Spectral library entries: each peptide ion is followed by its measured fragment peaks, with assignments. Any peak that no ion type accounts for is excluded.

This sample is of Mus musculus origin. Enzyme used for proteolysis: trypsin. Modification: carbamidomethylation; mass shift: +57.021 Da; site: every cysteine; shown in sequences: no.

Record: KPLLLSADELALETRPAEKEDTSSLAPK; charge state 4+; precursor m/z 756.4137
102.055	18	immonium E
129.102	63	y1-H2O+
130.087	9	y1-NH3+
147.113	24	y1+
183.149	14	internal-PL-CO
199.181	18	internal-LL-CO
201.123	10	internal-LS
211.144	18	internal-PL
226.155	27	b2+
227.176	9	internal-LL
244.165	100	y2+
245.076	11	internal-DE
315.203	18	y3+
321.227	8	b3-H2O+
324.228	18	internal-PLL
339.239	10	b3+
452.325	17	b4+
484.275	10	b9++
497.310	11	y5-H2O+
565.407	20	b5+
602.354	11	y6+
624.666	10	y17+++
648.338	12	y18+++
751.914	16	precursor-H2O++++
752.157	19	precursor-NH3++++
752.407	19	precursor-NH3++++ isotope
815.423	29	y15++
818.426	19	y8+
825.970	10	b15++
838.508	21	b8+
857.776	8	y24+++
870.941	8	y16-H2O++
879.946	43	y16++
936.488	69	y17++
947.467	17	y9+
963.002	9	y18-H2O++
967.547	67	b9+
972.010	73	y18++
974.539	12	b18++
1028.553	17	y19++
1038.580	8	b19++
1080.637	17	b10+
1150.582	9	y21++
1151.666	20	b11+
1229.619	14	y23++
Match confidence: 99%

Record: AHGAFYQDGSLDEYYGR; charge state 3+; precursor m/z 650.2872
101.071	44	immonium Q
110.072	42	immonium H
120.081	27	immonium F
136.075	100	immonium Y
175.118	28	y1+
232.139	17	y2+
315.144	36	b6-H2O++
395.200	28	y3+
484.229	36	b5+
558.267	50	y4+
647.294	41	b6+
687.307	42	y5+
802.334	91	y6+
915.408	28	y7+
1059.463	20	y9+
1174.501	20	y10+
Match confidence: 99%

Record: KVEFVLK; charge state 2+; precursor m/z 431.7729
101.108	3	a1+
102.055	4	immonium E
120.081	19	immonium F
129.102	100	y1-H2O+
130.086	28	y1-NH3+
147.113	45	y1+
211.144	5	b2-NH3+
242.186	6	y2-H2O+
260.197	29	y2+
359.262	3	y3+
376.186	22	internal-VEF
423.260	17	precursor-NH3++
475.253	6	internal-VEFV
487.255	9	b4-NH3+
489.271	4	internal-EFVL
504.280	6	b4+
506.334	6	y4+
575.357	5	a5+
586.322	7	b5-NH3+
603.349	9	b5+
617.368	4	y5-H2O+
635.376	22	y5+
716.437	4	b6+
734.445	28	y6+
Match confidence: 99%

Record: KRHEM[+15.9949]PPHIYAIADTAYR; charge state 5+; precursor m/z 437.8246
102.055	21	immonium E
110.071	37	immonium H
136.075	100	immonium Y
175.119	98	y1+
338.181	83	y2+
409.217	53	y3+
435.889	19	b10+++
459.566	29	b11+++
510.267	21	y4+
515.255	50	b8++
571.799	25	b9++
678.318	17	y6-H2O+
688.845	54	b11++
745.384	24	b12++
Match confidence: 99%